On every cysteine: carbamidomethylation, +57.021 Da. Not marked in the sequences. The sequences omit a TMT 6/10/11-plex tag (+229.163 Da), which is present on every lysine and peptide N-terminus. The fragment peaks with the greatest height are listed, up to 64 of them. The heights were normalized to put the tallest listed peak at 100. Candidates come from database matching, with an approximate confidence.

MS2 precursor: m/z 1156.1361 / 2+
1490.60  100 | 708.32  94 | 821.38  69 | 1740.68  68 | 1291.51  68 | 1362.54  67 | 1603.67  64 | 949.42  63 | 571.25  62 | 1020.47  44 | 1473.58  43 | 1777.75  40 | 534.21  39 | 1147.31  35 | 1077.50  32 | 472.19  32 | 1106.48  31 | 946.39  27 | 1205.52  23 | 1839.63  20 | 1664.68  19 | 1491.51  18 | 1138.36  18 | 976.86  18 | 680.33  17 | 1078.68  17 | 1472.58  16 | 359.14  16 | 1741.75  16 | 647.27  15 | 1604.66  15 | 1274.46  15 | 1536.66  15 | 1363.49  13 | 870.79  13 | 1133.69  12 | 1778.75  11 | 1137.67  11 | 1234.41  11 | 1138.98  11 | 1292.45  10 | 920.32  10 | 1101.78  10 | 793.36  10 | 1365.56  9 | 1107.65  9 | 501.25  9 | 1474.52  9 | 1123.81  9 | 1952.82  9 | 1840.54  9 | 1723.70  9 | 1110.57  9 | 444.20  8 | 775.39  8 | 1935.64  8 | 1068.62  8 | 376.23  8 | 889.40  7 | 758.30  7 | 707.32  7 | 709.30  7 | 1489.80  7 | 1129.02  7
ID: EIVHIQAGQCGNQIGTK - firm
Modifications: only the fixed ones
Elemental formula: C93[13C]8H169N27[15N]2O30S
Matched intensity: 90%
Source protein: Tubulin beta-6 chain (TUBB6, Q9BUF5)
Taxon: Homo sapiens
Residues the ladder does not order: G15-T16
Marked peaks:
1490.60  100 = y12 | 708.32  94 = b4 | 821.38  69 = b5 | 1740.68  68 = y14 | 1291.51  68 = y10 | 1362.54  67 = y11 | 1603.67  64 = y13 | 949.42  63 = b6 | 571.25  62 = b3 | 1020.47  44 = b7 | 1473.58  43 = y12-NH3 | 1777.75  40 = b14 | 534.21  39 = y3 | 1147.31  35 = parent-H2O(2+) | 1077.50  32 = b8 | 472.19  32 = b2 | 1106.48  31 = y8 | 946.39  27 = y7 | 1205.52  23 = b9 | 1839.63  20 = unknown | 1664.68  19 = b13 | 1491.51  18 = y12 isotope | 1138.36  18 = unknown | 976.86  18 = y16(2+) | 680.33  17 = a4 | 1078.68  17 = b8 isotope | 1472.58  16 = y12-H2O | 359.14  16 = b1 or y1-NH3 | 1741.75  16 = y14 isotope | 647.27  15 = y4 | 1604.66  15 = y13 isotope | 1274.46  15 = y10-NH3 | 1536.66  15 = b12 | 1363.49  13 = y11 isotope | 870.79  13 = y14(2+) | 1133.69  12 = unknown | 1778.75  11 = b14 isotope | 1137.67  11 = unknown | 1234.41  11 = y9 | 1138.98  11 = unknown | 1292.45  10 = y10 isotope | 920.32  10 = y15(2+) | 1101.78  10 = unknown | 793.36  10 = a5 | 1365.56  9 = b10 | 1107.65  9 = y8 isotope | 501.25  9 = unknown | 1474.52  9 = y12-NH3 isotope | 1123.81  9 = unknown | 1952.82  9 = y16 | 1840.54  9 = unknown | 1723.70  9 = y14-NH3 | 1110.57  9 = unknown | 444.20  8 = a2 | 775.39  8 = y5 | 1935.64  8 = unknown | 1068.62  8 = unknown | 376.23  8 = y1 | 889.40  7 = y6 | 758.30  7 = y5-NH3 | 707.32  7 = unknown | 709.30  7 = b4 isotope | 1489.80  7 = unknown | 1129.02  7 = unknown

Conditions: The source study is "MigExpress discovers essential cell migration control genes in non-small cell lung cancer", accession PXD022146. The sample was obtained from Homo sapiens. Proteomes of 54 non-small cell lung cancer cell lines, classed by measured migration speed, were profiled to find genes whose expression differs between fast- and slow-migrating cells. Cell lines were multiplexed with TMT10plex together with a pooled reference, and each plex was fractionated before LC-MS. Sample conditions: material: cultured cells (cell lysate); medium: RPMI with 10% FBS. Protease: trypsin. Spectra were recorded on Orbitrap Fusion Lumos using CID fragmentation. Fragment masses are of low resolution, good to about 0.5 m/z.